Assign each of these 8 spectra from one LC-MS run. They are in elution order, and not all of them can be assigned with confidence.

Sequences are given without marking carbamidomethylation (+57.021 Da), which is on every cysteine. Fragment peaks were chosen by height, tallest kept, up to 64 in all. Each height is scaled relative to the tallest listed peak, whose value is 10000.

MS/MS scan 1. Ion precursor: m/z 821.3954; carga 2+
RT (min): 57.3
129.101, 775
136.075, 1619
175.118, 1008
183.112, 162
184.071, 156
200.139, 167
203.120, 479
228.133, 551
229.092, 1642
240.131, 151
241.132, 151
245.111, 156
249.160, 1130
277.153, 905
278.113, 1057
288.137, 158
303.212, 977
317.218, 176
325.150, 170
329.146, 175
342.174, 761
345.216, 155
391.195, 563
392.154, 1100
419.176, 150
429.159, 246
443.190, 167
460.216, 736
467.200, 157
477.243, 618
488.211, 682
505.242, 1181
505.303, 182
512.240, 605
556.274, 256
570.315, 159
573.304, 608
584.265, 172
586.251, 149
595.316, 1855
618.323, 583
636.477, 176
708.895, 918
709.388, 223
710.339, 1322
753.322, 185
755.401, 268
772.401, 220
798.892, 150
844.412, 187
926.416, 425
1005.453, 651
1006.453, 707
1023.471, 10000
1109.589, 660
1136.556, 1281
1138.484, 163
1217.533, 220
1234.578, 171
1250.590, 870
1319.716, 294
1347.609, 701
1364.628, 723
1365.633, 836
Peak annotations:
ion	m/z
y8	1023.471
y4	595.316
internal NN	229.092
Y immonium	136.075
y5	710.339
y9	1136.556
b4	505.242
a2	249.160
internal YNN	392.154
internal YN	278.113
y1	175.118
y2	303.212
b2	277.153
y10	1250.590
y11 isotope	1365.633
internal NNL	342.174
y11	1364.628
y8-NH3	1006.453
y11-NH3	1347.609
b4-NH3	488.211
y8-H2O	1005.453
a4	477.243
y8++	512.240
b5	618.323
b3	391.195
internal NL	228.133
y7	926.416
internal PTDD	429.159
internal NL-CO	200.139
Best match: IYNNLPTDDYEKR isolated at M+1
Probability correct: 99%
Calculated monoisotopic mass: 1639.7842 Da | Bond coverage: 9 of 12 | Measured neutral mass: 1640.776 Da (M+1 peak)

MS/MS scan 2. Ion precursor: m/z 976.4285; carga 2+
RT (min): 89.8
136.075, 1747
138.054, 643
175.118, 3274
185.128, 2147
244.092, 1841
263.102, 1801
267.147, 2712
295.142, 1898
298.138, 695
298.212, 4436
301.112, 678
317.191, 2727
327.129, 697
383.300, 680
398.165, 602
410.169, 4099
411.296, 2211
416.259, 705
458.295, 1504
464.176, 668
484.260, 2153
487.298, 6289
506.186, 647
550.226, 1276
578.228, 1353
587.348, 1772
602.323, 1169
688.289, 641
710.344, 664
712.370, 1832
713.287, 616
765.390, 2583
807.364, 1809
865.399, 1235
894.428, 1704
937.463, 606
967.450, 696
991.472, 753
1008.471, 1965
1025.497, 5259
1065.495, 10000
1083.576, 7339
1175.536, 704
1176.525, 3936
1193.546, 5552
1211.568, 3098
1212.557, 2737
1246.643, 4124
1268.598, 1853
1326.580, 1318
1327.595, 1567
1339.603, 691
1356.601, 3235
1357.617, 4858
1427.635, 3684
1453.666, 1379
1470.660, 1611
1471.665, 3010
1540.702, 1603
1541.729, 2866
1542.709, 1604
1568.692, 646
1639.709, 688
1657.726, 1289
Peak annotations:
ion	m/z
y10	1065.495
y5	487.298
y11	1193.546
b3	410.169
y11-NH3	1176.525
y1	175.118
y12	1356.601
y13 isotope	1471.665
y3	317.191
a2	267.147
y7	765.390
y9	1008.471
b2	295.142
internal NE	244.092
internal FD	263.102
Y immonium	136.075
y8	894.428
y13	1470.660
b5-NH3	578.228
y6	602.323
y4	416.259
y11-H2O	1175.536
y12-NH3	1339.603
y15-NH3	1639.709
internal DAN	301.112
internal DANY	464.176
Best match: FFDANYQGNEYDAVAAR isolated at M+1
Probability correct: 80%
Close rivals: FFDAN(+0.98)YQGNEYDAVAAR (confidence 5%); none of these (confidence 15%)
Measured neutral mass: 1950.842 Da (M+1 peak)

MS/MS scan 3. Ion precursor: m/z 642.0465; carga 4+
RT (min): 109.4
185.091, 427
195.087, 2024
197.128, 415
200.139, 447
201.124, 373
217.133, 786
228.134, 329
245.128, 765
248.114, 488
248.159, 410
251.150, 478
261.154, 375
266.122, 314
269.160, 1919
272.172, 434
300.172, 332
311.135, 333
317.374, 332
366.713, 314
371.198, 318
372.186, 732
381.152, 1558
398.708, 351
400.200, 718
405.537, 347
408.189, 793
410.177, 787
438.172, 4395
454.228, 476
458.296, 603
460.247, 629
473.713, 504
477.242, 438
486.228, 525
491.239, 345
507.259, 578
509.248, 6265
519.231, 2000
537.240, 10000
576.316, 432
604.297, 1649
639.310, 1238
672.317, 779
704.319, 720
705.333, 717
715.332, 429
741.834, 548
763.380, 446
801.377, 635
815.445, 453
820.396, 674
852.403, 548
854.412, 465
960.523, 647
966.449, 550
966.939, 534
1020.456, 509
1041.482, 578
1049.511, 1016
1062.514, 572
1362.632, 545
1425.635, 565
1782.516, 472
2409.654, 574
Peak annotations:
ion	m/z
b6	537.240
a6	509.248
b5	438.172
b2	195.087
b6-H2O	519.231
y2	269.160
b4	381.152
internal PFY	408.189
a5	410.177
internal PF-CO	217.133
internal PF	245.128
y3	400.200
y6	705.333
b10	1041.482
y7	852.403
b3-H2O	248.114
y2-H2O	251.150
internal VP	197.128
b3	266.122
Best match: HGADGVPPFYIHTMSTFTGFMLH isolated at M+2
Probability correct: 90%
Calculated monoisotopic mass: 2562.1824 Da | Bond coverage: 10 of 22 | Measured neutral mass: 2564.157 Da (M+2 peak)

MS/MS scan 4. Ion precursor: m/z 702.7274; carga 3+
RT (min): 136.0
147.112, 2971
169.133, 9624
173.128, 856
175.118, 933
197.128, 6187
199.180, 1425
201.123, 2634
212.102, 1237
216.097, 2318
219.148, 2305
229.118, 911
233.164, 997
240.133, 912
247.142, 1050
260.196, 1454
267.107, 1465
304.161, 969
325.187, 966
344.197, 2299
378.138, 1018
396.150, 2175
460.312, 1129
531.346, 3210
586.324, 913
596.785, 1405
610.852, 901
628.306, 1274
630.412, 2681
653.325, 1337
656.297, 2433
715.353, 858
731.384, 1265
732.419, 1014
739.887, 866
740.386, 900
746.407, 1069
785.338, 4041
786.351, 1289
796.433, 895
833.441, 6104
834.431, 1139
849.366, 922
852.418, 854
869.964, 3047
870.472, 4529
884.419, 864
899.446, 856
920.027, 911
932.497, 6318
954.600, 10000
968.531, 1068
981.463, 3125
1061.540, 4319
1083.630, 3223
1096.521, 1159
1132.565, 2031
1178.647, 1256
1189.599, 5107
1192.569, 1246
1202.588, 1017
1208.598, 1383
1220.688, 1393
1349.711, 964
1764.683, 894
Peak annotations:
ion	m/z
y9	954.600
y15++ isotope	870.472
y10	1083.630
y5	531.346
y15++	869.964
y1	147.112
y6	630.412
internal PVF	344.197
internal EEH	396.150
y2	260.196
y11	1220.688
y13-NH3++	731.384
y4	460.312
internal EEH-H2O	378.138
internal PNI	325.187
y12	1349.711
y11++	610.852
y13++ isotope	740.386
y14++	796.433
y13++	739.887
Best match: GLPVFLEEHEPNIVASLLK isolated at M+1
Probability correct: 99%
Calculated monoisotopic mass: 2104.1568 Da | Bond coverage: 12 of 18 | Measured neutral mass: 2105.160 Da (M+1 peak)

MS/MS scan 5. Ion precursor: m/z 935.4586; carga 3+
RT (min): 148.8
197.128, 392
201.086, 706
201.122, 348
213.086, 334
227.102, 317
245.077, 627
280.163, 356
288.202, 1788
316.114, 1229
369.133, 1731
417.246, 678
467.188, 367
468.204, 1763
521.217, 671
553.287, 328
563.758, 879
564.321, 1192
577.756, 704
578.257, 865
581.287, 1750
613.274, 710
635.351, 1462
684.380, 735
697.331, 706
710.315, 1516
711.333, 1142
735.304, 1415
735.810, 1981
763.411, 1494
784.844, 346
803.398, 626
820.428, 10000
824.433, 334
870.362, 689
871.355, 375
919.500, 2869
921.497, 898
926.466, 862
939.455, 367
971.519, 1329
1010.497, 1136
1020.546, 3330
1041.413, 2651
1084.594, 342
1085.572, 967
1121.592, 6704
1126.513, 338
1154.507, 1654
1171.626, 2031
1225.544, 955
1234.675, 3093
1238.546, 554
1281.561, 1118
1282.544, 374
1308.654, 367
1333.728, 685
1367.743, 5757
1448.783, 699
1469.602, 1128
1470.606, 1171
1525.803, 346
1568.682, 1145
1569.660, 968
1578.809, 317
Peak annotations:
ion	m/z
y7	820.428
y10	1121.592
y9	1020.546
y11	1234.675
y8	919.500
b10	1041.413
b14++ isotope	735.810
y2	288.202
b4	468.204
b5	581.287
b3	369.133
b11	1154.507
y6	763.411
y5	635.351
b14++	735.304
internal AED	316.114
y4	564.321
b14 isotope	1470.606
b15	1568.682
b14	1469.602
b12	1225.544
b11++ isotope	578.257
b12++	613.274
internal AE	201.086
b11++	577.756
y13	1448.783
b7	870.362
y3	417.246
b10++	521.217
internal ED	245.077
y7-NH3	803.398
internal TV	201.122
b15++	784.844
a11	1126.513
a5	553.287
Best match: ACHVLECGGGLAEDVITTVGQAFELR isolated at M+2
Probability correct: 99%
Calculated monoisotopic mass: 2801.3476 Da | Bond coverage: 19 of 25 | Measured neutral mass: 2803.354 Da (M+2 peak)

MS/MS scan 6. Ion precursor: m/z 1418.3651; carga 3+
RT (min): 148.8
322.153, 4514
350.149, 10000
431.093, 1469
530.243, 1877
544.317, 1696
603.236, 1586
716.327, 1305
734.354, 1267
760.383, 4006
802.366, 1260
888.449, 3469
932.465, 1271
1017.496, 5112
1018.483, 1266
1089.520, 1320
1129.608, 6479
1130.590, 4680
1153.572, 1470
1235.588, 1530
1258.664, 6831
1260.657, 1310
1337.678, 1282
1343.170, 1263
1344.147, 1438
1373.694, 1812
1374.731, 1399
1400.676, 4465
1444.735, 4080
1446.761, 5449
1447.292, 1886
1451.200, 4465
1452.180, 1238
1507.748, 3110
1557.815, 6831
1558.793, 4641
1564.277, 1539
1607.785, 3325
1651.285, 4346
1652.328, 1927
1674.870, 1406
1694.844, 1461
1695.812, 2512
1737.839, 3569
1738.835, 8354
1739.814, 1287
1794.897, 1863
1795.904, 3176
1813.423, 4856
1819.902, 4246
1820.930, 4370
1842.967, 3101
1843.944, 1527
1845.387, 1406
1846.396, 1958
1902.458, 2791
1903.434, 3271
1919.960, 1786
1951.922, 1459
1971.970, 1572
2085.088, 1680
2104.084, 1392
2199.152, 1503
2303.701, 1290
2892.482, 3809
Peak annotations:
ion	m/z
b2	350.149
y11	1258.664
y14	1557.815
y9	1017.496
y10	1130.590
a2	322.153
y25++	1400.676
y26++	1451.200
y30++	1651.285
y16	1819.902
y13	1444.735
y7	760.383
b31-H2O++	1737.839
y8	888.449
y29++	1607.785
y27++	1507.748
y35++	1902.458
b33-NH3++	1846.396
y33++	1794.897
y12	1373.694
y5	544.317
y28++	1564.277
y21++	1153.572
y31++	1694.844
y36++	1951.922
y34++	1845.387
y19	2104.084
y24++	1343.170
Best match: YWVNTLSSSSLLTN(+0.98)SEYTTGQVFDLADKLEQSEAQLGR isolated at M+1
Probability correct: 85%
Close rivals: YWVNTLSSSSLLTNSEYTTGQ(+0.98)VFDLADKLEQSEAQLGR isolated at M+1 (confidence 5%)
Calculated monoisotopic mass: 4251.0495 Da | Bond coverage: 24 of 37 | Measured neutral mass: 4252.073 Da (M+1 peak)

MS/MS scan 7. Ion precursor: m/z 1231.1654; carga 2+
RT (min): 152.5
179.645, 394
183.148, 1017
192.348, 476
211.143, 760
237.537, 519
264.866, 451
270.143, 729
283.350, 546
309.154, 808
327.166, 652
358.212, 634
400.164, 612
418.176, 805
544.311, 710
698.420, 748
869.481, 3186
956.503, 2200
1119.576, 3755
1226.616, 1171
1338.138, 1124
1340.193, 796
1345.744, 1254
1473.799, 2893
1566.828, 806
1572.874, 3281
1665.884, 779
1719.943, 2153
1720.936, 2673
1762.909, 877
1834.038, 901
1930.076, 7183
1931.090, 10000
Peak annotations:
ion	m/z
y16 isotope	1931.090
y16	1930.076
y9	1119.576
y13	1572.874
y7	869.481
y12	1473.799
y14 isotope	1720.936
y8	956.503
y14	1719.943
y11	1345.744
internal IP-CO	183.148
b4	418.176
internal IP	211.143
internal PLFVQL	698.420
internal PLF	358.212
b4-H2O	400.164
Best match: GLSCIPLFVQLLYSPIENIQR isolated at M+1
Probability correct: 90%
Calculated monoisotopic mass: 2459.3247 Da | Bond coverage: 9 of 20 | Measured neutral mass: 2460.316 Da (M+1 peak)

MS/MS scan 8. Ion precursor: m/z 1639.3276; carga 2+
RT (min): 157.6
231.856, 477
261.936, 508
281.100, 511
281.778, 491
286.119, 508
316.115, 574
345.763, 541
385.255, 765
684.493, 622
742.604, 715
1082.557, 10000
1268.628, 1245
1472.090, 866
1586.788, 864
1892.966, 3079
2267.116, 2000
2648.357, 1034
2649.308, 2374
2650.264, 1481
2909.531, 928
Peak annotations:
ion	m/z
y10	1082.557
b25-NH3	2649.308
y12	1268.628
y24	2648.357
y3	385.255
b3	316.115
Best match: AEDLSLPVSVIEYFQGFLGEPPGGYPEPLR isolated at M+1
Probability correct: 45%
Close rivals: AEDLSLPVSVIEYFQ(+0.98)GFLGEPPGGYPEPLR (confidence 15%); none of these (confidence 40%)
The 1 Da shift has two readings: isotope or deamidation.
Measured neutral mass: 3276.641 Da (M+1 peak)

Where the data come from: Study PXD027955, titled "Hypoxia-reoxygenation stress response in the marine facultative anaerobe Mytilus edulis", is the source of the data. organism=Mytilus edulis. The proteins underwent trypsin digestion. Spectra from Q Exactive.